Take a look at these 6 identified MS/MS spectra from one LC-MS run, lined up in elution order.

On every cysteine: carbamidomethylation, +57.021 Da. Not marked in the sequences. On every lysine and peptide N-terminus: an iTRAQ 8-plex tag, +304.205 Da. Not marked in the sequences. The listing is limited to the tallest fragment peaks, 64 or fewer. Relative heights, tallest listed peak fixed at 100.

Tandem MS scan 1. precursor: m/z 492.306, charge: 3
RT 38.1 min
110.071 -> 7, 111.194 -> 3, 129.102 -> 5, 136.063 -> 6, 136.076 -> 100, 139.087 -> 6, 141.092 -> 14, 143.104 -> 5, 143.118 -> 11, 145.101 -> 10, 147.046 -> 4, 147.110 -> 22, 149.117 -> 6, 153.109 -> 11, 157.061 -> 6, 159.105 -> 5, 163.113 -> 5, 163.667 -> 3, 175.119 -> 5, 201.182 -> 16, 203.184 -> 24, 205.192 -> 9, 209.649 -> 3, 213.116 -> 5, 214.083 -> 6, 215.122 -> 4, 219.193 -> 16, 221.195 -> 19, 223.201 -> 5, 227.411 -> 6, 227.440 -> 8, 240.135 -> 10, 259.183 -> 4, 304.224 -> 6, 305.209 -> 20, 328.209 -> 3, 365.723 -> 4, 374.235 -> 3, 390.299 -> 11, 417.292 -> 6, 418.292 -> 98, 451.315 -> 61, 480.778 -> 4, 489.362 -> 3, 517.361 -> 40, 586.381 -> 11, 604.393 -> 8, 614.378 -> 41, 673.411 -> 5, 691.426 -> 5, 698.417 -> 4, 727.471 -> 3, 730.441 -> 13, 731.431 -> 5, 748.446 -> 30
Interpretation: LVSSGIYK
Reliability: 99%
Alternative assignments: none close
Elemental formula: C54[13C]14H115N15[15N]2O18
Explained intensity: 59%
Bonds covered: 7 of 7
Neutral mass: 1473.896 Da
Order taken from the database: none
Fragment matches:
imm(Y)	136.076
intact tag	305.209
a1	390.299
b1	418.292
y1	451.315
a2	489.362
b2	517.361
b3-H2O	586.381
b3	604.393
y2	614.378
b4-H2O	673.411
b4	691.426
b5-H2O	730.441
b5	748.446

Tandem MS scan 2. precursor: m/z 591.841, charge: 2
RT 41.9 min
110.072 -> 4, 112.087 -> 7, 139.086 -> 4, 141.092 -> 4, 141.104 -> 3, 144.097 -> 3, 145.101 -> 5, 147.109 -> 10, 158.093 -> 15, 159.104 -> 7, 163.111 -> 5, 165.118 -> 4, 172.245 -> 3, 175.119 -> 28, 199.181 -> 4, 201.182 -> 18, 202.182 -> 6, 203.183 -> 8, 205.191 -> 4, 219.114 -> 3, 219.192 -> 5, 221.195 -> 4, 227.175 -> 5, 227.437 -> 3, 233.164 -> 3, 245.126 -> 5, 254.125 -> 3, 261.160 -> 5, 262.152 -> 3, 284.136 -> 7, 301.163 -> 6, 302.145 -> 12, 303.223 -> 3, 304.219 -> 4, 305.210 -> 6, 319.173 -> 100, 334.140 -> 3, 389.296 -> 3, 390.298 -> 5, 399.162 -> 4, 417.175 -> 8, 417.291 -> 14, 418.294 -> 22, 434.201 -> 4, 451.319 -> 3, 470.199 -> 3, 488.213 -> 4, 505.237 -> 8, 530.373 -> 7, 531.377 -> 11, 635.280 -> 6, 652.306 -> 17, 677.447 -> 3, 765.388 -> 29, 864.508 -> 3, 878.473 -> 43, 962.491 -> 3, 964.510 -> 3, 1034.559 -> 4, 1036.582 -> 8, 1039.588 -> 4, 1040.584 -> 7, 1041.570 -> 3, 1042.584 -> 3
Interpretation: LLFADGSR
Reliability: 99%
Alternative assignments: none close
Elemental formula: C46[13C]7H87N14[15N]O15
Explained intensity: 57%
Bonds covered: 7 of 7
Neutral mass: 1181.667 Da
Order taken from the database: none
Fragment matches:
imm(R-NH3)	112.087
y1-NH3	158.093
y1	175.119
int FA	219.114
int LF-CO	233.164
y2-NH3	245.126
int LF	261.160
y2	262.152
y3-H2O	301.163
y3-NH3	302.145
intact tag	305.210
y3	319.173
int FAD	334.140
a1	390.298
y4-NH3	417.175
b1	418.294
y4	434.201
y5-NH3	488.213
y5	505.237
b2	531.377
y6-NH3	635.280
y6	652.306
y7	765.388
b5	864.508

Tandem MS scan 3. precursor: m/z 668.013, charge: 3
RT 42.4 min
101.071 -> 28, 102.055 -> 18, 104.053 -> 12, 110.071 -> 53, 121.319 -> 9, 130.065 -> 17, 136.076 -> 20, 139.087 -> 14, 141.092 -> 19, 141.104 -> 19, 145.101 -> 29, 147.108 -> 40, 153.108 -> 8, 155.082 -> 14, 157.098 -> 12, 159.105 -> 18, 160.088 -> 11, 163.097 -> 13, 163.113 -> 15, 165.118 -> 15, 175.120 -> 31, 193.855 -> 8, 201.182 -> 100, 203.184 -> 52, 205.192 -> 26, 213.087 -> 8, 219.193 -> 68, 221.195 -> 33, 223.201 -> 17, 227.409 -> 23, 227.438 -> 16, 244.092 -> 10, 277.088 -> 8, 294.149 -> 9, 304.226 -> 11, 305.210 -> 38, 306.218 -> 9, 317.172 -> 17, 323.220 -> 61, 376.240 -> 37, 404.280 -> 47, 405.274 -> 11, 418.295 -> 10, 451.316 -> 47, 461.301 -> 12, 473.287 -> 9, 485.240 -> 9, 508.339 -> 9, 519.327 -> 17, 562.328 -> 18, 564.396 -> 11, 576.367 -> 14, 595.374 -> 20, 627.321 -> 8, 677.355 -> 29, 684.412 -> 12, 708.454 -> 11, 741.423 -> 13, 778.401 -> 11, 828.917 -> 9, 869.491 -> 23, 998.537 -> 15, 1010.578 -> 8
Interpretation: AWDQQAEGAGPELGLR
Reliability: 90%
Alternative assignments: none close
Elemental formula: C80[13C]7H136N25[15N]O28
Explained intensity: 14%
Bonds covered: 7 of 15
Source protein: Aldehyde dehydrogenase family 16 member A1 (ALDH16A1, A0A452FML9)
Neutral mass: 2001.017 Da
Order taken from the database: A1-W2, Q4-A6, G8-A9, P11-L15
Fragment matches:
imm(Q)	101.071
imm(E)	102.055
y1	175.120
b2	562.328
b3	677.355
y6	684.412
y7	741.423
y9	869.491
y10	998.537

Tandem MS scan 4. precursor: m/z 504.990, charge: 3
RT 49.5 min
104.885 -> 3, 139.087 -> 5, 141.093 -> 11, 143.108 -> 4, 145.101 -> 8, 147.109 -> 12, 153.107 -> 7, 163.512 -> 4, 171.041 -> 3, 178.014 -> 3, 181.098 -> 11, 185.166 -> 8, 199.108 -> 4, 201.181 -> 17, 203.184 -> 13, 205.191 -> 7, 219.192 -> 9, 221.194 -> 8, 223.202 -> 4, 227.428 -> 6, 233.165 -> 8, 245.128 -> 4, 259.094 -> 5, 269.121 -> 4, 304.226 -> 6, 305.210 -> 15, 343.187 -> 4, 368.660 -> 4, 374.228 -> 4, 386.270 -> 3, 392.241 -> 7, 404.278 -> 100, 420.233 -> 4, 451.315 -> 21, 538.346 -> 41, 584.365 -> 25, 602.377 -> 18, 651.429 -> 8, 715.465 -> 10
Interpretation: VPTIFLSK
Reliability: 99%
Alternative assignments: none close
Elemental formula: C58[13C]14H121N15[15N]2O17
Explained intensity: 58%
Bonds covered: 6 of 7
Source protein: Phosphofurin acidic cluster sorting protein 1 (PACS1, A0A8C2R5D6)
Neutral mass: 1511.948 Da
Order taken from the database: P2-T3
Fragment matches:
int PT-H2O	181.098
int PT	199.108
intact tag	305.210
b1	404.278
y1	451.315
y2	538.346
b3-H2O	584.365
b3	602.377
y3	651.429
b4	715.465

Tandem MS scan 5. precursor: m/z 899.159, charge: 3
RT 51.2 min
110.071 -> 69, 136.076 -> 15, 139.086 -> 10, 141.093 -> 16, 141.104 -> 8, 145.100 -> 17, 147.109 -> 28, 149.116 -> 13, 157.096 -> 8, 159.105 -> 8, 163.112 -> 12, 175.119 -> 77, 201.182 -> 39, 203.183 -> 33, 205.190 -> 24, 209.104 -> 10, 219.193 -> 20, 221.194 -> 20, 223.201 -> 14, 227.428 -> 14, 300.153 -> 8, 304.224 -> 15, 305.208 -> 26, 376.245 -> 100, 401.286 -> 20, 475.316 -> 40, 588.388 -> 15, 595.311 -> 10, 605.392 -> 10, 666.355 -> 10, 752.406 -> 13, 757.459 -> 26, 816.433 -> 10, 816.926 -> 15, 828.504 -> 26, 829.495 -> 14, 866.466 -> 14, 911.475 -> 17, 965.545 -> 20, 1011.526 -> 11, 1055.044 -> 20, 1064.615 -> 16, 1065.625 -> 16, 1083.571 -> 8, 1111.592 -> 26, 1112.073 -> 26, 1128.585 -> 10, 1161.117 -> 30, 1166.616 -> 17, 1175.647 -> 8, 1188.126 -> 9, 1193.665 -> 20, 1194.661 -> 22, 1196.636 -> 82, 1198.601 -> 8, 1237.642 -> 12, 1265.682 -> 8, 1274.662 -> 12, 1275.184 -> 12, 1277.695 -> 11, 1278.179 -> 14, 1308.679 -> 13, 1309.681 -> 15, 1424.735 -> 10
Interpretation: AVLSAEQLRDDEVHAGLGELLR
Reliability: 99%
Alternative assignments: none close
Elemental formula: C109[13C]7H195N34[15N]O38
Explained intensity: 40%
Bonds covered: 11 of 21
Neutral mass: 2694.455 Da
Order taken from the database: L3-D10, G16-G18
Fragment matches:
imm(H)	110.071
y1	175.119
int LGE	300.153
b1	376.245
y3	401.286
b2	475.316
y7	757.459
b12^2	816.433
y8	828.504
y9	965.545
y10	1064.615
y10+i	1065.625
b18^2	1083.571
y11-H2O	1175.647
y11	1193.665
y11+i	1194.661
y12	1308.679
y12+i	1309.681

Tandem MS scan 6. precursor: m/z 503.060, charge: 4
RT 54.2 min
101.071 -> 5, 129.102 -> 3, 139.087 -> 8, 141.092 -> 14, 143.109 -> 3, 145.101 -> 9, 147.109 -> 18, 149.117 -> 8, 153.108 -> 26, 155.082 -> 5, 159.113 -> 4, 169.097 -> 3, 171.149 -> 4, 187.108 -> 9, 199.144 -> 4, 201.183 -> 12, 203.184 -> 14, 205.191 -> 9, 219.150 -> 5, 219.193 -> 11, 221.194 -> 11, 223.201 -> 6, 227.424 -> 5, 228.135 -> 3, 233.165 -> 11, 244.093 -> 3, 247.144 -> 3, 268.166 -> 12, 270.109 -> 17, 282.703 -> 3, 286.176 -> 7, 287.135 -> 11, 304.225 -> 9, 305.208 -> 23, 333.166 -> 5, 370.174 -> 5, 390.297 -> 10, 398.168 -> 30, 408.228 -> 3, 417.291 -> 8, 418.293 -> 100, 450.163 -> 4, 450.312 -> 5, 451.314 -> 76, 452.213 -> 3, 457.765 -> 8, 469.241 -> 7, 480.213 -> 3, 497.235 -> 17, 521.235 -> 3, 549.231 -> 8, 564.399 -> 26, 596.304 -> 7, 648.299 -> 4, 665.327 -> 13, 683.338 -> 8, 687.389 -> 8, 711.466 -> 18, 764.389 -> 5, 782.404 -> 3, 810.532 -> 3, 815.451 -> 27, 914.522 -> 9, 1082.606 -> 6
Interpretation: IPGDQVVSVVFIK
Reliability: 99%
Alternative assignments: none close
Elemental formula: C80[13C]14H157N21[15N]2O24
Explained intensity: 53%
Bonds covered: 8 of 12
Neutral mass: 2008.211 Da
Order taken from the database: P2-D4, V7-V9
Fragment matches:
imm(Q)	101.071
int VVS-H2O	268.166
y2^2	282.703
int VVS	286.176
intact tag	305.208
a1	390.297
int PGDQ	398.168
b1	418.293
y1	451.314
int PGDQV	497.235
y2	564.399
int PGDQVV	596.304
b4	687.389
y3	711.466
y4	810.532
b5	815.451
b6	914.522
b8-H2O	1082.606

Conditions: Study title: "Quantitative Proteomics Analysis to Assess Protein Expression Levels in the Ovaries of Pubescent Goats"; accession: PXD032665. Sample species: Capra hircus. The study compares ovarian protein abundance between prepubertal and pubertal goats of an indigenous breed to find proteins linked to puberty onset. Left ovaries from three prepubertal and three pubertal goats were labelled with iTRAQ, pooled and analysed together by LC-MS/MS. The sample: strain: Anhui white goat; material: ovary; itraq mix: prepubertal and pubertal ovaries. Digest: trypsin. Spectrometer: Q Exactive HF.